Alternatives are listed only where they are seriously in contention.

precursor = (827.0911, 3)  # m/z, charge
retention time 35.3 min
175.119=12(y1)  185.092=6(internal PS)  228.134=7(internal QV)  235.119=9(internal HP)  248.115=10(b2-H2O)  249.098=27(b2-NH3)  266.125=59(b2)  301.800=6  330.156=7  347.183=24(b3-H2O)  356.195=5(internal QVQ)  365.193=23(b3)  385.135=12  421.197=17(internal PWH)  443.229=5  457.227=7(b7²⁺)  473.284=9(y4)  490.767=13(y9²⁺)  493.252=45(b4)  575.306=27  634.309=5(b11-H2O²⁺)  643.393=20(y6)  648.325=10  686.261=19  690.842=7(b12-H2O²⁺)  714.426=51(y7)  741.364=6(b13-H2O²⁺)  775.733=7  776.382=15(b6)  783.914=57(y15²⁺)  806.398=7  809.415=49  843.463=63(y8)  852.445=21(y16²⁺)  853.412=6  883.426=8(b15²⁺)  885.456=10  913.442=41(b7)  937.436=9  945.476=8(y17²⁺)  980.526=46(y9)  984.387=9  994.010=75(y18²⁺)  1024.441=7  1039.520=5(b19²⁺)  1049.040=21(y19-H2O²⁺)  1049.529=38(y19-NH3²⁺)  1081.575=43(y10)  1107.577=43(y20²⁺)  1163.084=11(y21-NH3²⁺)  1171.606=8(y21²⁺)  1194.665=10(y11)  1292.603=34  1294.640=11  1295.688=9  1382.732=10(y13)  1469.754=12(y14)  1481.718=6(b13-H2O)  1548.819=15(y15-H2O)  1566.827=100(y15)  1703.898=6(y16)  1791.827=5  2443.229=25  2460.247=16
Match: HQVQPWHPSSTLTHEAGLAVQR 0.99
Mods: none
Formula: C109H167N35O32
Share of listed intensity explained: 78%
From protein: Thioredoxin-like fold domain-containing protein (SMACR_05813, A0A8S8ZGF2)
Residues: 74-95
Precursor neutral mass: 2478.251 Da

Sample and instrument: The sample comes from Sordaria macrospora. Recorded for this sample: strain: R19027 (wild type); genotype: wild type; genome: PRJNA391581; material: mycelium; time: 7 days; medium: BMM liquid medium; method: trypsin digestion, pH 8. The sample was digested using trypsin.